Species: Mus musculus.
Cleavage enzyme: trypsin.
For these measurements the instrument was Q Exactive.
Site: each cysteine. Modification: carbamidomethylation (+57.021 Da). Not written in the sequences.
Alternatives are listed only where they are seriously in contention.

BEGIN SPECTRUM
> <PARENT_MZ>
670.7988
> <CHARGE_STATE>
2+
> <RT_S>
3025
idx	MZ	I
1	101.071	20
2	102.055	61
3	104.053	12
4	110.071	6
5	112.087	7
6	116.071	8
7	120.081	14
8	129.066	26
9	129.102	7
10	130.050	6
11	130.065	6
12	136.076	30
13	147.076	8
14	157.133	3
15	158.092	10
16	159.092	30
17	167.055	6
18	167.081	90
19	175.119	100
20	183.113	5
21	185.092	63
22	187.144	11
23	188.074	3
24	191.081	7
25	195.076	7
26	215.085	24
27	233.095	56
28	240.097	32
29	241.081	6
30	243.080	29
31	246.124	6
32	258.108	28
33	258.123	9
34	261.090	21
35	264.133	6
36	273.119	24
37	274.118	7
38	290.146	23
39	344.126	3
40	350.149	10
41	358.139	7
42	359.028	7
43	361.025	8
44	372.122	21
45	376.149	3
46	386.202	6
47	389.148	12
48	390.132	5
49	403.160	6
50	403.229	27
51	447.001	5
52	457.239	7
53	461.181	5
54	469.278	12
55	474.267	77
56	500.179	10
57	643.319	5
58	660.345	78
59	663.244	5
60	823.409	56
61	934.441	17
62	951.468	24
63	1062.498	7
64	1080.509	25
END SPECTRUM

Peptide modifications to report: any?
No, none.

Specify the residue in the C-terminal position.
Arginine (R).

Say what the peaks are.
mz,ion
175.12,y1
290.15,y2
403.23,y3
474.27,y4
660.35,y5
823.41,y6
951.47,y7
1080.51,y8
261.09,b2
390.13,b3
158.09,y1-NH3
273.12,y2-NH3
386.20,y3-NH3
457.24,y4-NH3
643.32,y5-NH3
934.44,y7-NH3
1062.50,y8-H2O
243.08,b2-H2O
372.12,b3-H2O
500.18,b4-H2O
663.24,b5-H2O
102.06,a1
233.10,a2
240.10,internal EQ-H2O
258.11,internal EQ
258.12,internal WA
350.15,internal YW
389.15,internal MEQ
101.07,Imm-Q
104.05,Imm-M
112.09,Imm-R-NH3
136.08,Imm-Y
159.09,Imm-W

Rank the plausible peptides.
EMEQYWAIDR
Conf.: 99%

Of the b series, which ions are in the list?
b2 and b3.

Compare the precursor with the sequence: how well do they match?
Calculated m/z 670.8006 implies an error of -2.7 ppm.

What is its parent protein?
Complement component C8 beta chain (C8b, Q8BH35), residues 164 to 173.